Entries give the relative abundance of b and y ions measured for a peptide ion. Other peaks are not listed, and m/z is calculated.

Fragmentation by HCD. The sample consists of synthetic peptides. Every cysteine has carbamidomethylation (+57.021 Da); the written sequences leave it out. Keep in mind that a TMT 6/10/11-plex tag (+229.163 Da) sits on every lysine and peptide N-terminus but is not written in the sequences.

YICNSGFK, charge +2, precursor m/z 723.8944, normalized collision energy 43
    376.276		9502 = y1
    393.234		10000 = b1
    506.318		3101 = b2
    523.344		1700 = y2
    580.366		2400 = y3
    666.348		1700 = b3
    667.398		1600 = y4
    780.391		1400 = b4
    781.441		1300 = y5
    867.423		800 = b5
    924.445		1200 = b6
    941.471		2000 = y6
    1054.555		900 = y7

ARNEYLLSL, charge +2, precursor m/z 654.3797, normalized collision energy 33
    132.102		600 = y1
    219.134		3601 = y2
    332.218		400 = y3
    350.701		1700 = b4^2
    432.232		1899 = b5^2
    457.308		100 = b2
    488.774		6802 = b6^2
    545.316		10000 = b7^2
    588.832		6602 = b8^2
    700.394		400 = b4
    863.457		600 = b5
    976.541		1801 = b6
    1089.625		1300 = b7
    1176.657		200 = b8

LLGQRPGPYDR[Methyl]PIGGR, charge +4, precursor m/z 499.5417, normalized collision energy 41
    175.119		2700 = y1
    232.140		400 = y2
    250.153		1700 = y5^2
    289.162		3799 = y3
    335.211		6602 = y6^2
    343.254		5801 = b1
    348.858		400 = y9^3
    392.725		500 = y7^2
    399.263		2700 = b5^2
    400.216		500 = y11^3
    402.246		2800 = y4
    447.790		100 = b6^2
    452.249		300 = y12^3
    456.338		3999 = b2
    474.257		600 = y8^2
    476.301		3401 = b7^2
    499.299		10000 = y5
    499.623		800 = b11^3
    513.360		3101 = b3
    513.943		500 = y14^3
    522.783		2500 = y9^2
    524.827		100 = b8^2
    531.974		200 = b12^3
    551.294		3601 = y10^2
    551.638		1400 = y15^3
    588.675		300 = b14^3
    599.820		8599 = y11^2
    606.359		800 = b9^2
    607.683		600 = b15^3
    641.418		1700 = b4
    663.872		3201 = b10^2
    669.415		300 = y6

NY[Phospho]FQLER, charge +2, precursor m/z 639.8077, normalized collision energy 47
    175.119		10000 = y1
    304.162		1400 = y2
    344.213		5400 = b1
    417.246		1100 = y3
    545.304		500 = y4
    587.243		6299 = b2
    692.373		600 = y5
    734.311		2400 = b3
    862.370		1500 = b4
    935.402		200 = y6

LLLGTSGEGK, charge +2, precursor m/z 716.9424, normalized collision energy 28
    343.254		9399 = b1
    376.276		900 = y1
    433.297		5801 = y2
    456.338		10000 = b2
    545.819		400 = y9^2
    562.340		600 = y3
    569.422		9800 = b3
    619.361		2500 = y4
    626.444		2600 = b4
    706.393		3601 = y5
    727.492		2900 = b5
    807.441		2200 = y6
    864.462		8901 = y7
    977.547		5400 = y8
    1000.588		2200 = b8
    1090.631		4399 = y9

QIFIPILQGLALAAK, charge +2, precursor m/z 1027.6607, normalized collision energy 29
    358.229		1500 = b1
    376.276		1000 = y1
    447.313		900 = y2
    471.313		2100 = b2
    518.350		900 = y3
    618.381		3201 = b3
    631.434		500 = y4
    702.471		600 = y5
    731.465		9199 = b4
    872.577		1000 = y7
    941.602		700 = b6
    1000.635		900 = y8
    1054.686		600 = b7
    1113.719		700 = y9
    1182.745		500 = b8
    1239.766		200 = b9
    1323.856		10000 = y11
    1352.850		300 = b10
    1423.887		300 = b11
    1436.940		1000 = y12
    1536.972		500 = b12
    1584.009		1400 = y13
    1608.009		200 = b13
    1679.046		200 = b14
    1697.093		800 = y14

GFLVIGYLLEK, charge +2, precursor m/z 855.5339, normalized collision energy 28
    287.192		1100 = b1
    376.276		4500 = y1
    434.260		3000 = b2
    505.318		2900 = y2
    547.344		5498 = b3
    618.402		3401 = y3
    646.413		9199 = b4
    731.486		2600 = y4
    759.497		6699 = b5
    816.518		2400 = b6
    894.550		2000 = y5
    951.571		10000 = y6
    979.581		2600 = b7
    1064.655		7700 = y7
    1092.666		2500 = b8
    1163.724		3501 = y8
    1205.750		1801 = b9
    1276.808		2100 = y9
    1334.792		2400 = b10
    1423.876		600 = y10

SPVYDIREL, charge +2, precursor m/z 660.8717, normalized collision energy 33
    317.202		2100 = b1
    417.246		800 = y3
    513.323		500 = b3
    530.330		10000 = y4
    530.803		1000 = b7^2
    595.324		600 = b8^2
    645.357		100 = y5
    676.387		400 = b4
    791.414		7598 = b5
    808.420		100 = y6
    904.498		200 = b6
    1004.541		1300 = y8

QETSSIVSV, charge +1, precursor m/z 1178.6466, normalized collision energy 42
    358.229		10000 = b1
    487.271		9399 = b2
    588.319		4900 = b3
    675.351		7100 = b4
    762.383		5400 = b5
    875.467		500 = b6

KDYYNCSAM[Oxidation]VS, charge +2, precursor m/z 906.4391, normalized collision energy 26
    205.118		200 = y2
    352.154		700 = y3
    423.191		100 = y4
    571.816		300 = b5^2
    587.428		300 = b1
    651.831		700 = b6^2
    670.253		100 = y6
    695.347		1500 = b7^2
    702.455		1200 = b2
    730.866		4900 = b8^2
    804.384		10000 = b9^2
    853.918		5801 = b10^2
    1028.582		400 = b4
    1110.423		100 = y9
    1142.625		300 = b5
    1302.655		100 = b6
    1389.687		200 = b7
    1460.724		300 = b8

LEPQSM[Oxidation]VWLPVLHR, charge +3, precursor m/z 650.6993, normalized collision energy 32
    175.119		900 = y1
    311.195		1600 = y5^2
    312.178		400 = y2
    343.254		300 = b1
    367.737		200 = y6^2
    425.262		600 = y3
    460.777		200 = y7^2
    472.297		2200 = b2
    524.330		400 = y4
    569.350		200 = b3
    621.383		10000 = y5
    697.408		2200 = b4
    734.467		2700 = y6
    739.900		100 = y12^2
    784.440		1000 = b5
    920.547		3101 = y7
    931.476		1700 = b6
    1019.615		900 = y8
    1030.544		2100 = b7
    1216.623		300 = b8
    1329.707		100 = b9